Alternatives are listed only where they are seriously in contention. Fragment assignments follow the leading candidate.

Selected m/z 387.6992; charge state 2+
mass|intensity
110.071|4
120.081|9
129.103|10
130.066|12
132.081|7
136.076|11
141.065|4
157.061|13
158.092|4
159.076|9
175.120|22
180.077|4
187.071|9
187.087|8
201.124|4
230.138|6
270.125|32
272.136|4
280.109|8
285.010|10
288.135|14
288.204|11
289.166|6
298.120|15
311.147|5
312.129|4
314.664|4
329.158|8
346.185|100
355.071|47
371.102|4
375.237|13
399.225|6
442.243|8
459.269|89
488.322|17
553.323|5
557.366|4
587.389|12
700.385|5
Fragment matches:
175.12	y(1) +R
289.17	y(3) +GG
346.19	y(4) +G
459.27	y(5) +L
230.14	y(5)^2
158.09	y(1)-NH3
272.14	y(3)-NH3
329.16	y(4)-NH3
442.24	y(5)-NH3
298.12	b(2)-H2O
288.14	a(2)
Putative peptide: WELGGGR (strong)
PTMs: none; Calculated monoisotopic mass: 773.3820 Da; Error: +2.3 ppm; Backbone bonds with an ion: 4 of 6; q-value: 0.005; Precursor neutral mass: 773.384 Da; Order not fixed by the main ion series: W1-E2

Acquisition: The proteins were cleaved with trypsin. Fragmentation was carried out by HCD, with Orbitrap Fusion Lumos as the instrument.